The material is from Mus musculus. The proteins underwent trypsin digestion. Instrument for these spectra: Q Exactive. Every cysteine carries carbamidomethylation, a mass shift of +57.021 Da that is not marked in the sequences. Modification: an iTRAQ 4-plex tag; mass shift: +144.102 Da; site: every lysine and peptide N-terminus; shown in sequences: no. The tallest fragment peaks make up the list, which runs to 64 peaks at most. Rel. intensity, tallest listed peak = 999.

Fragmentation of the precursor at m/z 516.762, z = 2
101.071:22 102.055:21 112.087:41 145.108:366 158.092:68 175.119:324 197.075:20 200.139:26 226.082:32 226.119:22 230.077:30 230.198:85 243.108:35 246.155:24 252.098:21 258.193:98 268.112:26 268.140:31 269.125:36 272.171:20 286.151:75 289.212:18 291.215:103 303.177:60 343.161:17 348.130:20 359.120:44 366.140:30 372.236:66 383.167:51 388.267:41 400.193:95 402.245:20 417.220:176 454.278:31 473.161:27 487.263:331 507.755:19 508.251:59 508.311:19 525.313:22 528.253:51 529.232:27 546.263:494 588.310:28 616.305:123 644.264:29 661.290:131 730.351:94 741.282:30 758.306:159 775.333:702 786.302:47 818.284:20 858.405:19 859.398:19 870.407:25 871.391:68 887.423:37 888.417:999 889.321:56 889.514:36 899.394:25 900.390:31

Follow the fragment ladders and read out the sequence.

The 2+ precursor at m/z 516.762 corresponds to a neutral mass of 1031.509 Da.

Here is the y series, read from the C-terminus and starting from water plus a proton (19.018):
y1 175.119: +156.101 = R
y2 303.177: +128.058 = Q
y3 417.220: +114.043 = N
y4 546.263: +129.043 = E
y5 661.290: +115.027 = D
y6 775.333: +114.043 = N
MH+ exceeds the last y ion by 257.18, corresponding to L/I with the terminal +144.10

Stepping through the b ions from the N-terminus, beginning from a proton (1.007):
b1 258.193: +257.186 = L/I with the terminal +144.10
b2 372.236: +114.043 = N
b3 487.263: +115.027 = D
b4 616.305: +129.042 = E
b5 730.351: +114.046 = N
b6 858.405: +128.054 = Q
The whole peptide (MH+ - H2O) lies 156.10 above the last b ion, matching R

INDENQR matches; calculated mass 1031.512 Da. The steps do not tell L from I, so the letters chosen there are not shown by the ladders.

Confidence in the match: 0.99
Peak identities:
775.333: y6
546.263: y4
145.108: tag ion
487.263: b3
175.119: y1
417.220: y3
758.306: y6-NH3
661.290: y5
616.305: b4
258.193: b1
400.193: y3-NH3
730.351: b5
230.198: a1
286.151: y2-NH3
158.092: y1-NH3
372.236: b2
303.177: y2
508.251: precursor-NH3^2
528.253: y4-H2O
359.120: internal NDE
112.087: imm(R-NH3)
243.108: internal NQ
230.077: internal ND
644.264: y5-NH3
588.310: a4
473.161: internal NDEN
529.232: y4-NH3
101.071: imm(Q)
102.055: imm(E)
858.405: b6
507.755: precursor-H2O^2